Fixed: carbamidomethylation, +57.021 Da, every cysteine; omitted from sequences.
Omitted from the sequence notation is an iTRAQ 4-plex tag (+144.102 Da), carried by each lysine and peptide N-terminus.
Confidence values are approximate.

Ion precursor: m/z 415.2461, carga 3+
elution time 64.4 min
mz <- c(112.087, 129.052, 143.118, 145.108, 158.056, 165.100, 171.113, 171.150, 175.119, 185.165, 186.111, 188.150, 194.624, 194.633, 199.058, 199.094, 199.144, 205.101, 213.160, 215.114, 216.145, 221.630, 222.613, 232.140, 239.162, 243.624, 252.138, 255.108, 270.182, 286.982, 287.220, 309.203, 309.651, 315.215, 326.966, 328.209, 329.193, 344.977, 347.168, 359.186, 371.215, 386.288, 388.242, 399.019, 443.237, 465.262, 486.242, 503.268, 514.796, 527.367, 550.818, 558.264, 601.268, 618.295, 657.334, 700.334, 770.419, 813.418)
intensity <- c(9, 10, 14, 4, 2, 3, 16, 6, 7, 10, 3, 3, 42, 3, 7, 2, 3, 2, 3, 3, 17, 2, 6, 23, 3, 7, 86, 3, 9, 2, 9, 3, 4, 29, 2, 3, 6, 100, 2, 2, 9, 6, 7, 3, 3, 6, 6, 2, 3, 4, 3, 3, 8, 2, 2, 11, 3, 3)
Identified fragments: 175.119 y1+; 232.140 y2+; 388.242 y3+; 194.624 y3++; 503.268 y4+; 252.138 y4++; 618.295 y5+; 309.651 y5++; 359.186 y6++; 465.262 y8++; 514.796 y9++; 216.145 b1+; 315.215 b2+; 527.367 b4+; 215.114 y2-NH3+; 371.215 y3-NH3+; 186.111 y3-NH3++; 486.242 y4-NH3+; 243.624 y4-NH3++; 601.268 y5-NH3+; 700.334 y6-NH3+; 813.418 y7-NH3+; 188.150 a1+; 287.220 a2+; 386.288 a3+; 171.150 int(VV-CO); 185.165 int(VI-CO); 199.144 int(VV); 213.160 int(VI); 112.087 Imm-R-NH3; 145.108 cleaved tag
Proposed peptides:
1) AVVIVDDRGR	confident, 99%
Mods: only the fixed ones; Chemical formula: C50[13C]3H94N17[15N]O16; Precursor mass error: -0.1 ppm; Matched intensity: 61%; Backbone bonds with an ion: 8 of 9; Order not shown by the fragments: V3-I4

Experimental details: Biological source: Mus musculus. The sample: material: primary astrocytes; extract: singly phosphorylated peptides; fraction: 2. The peptides come from proteins digested with trypsin. These spectra were measured on Q Exactive.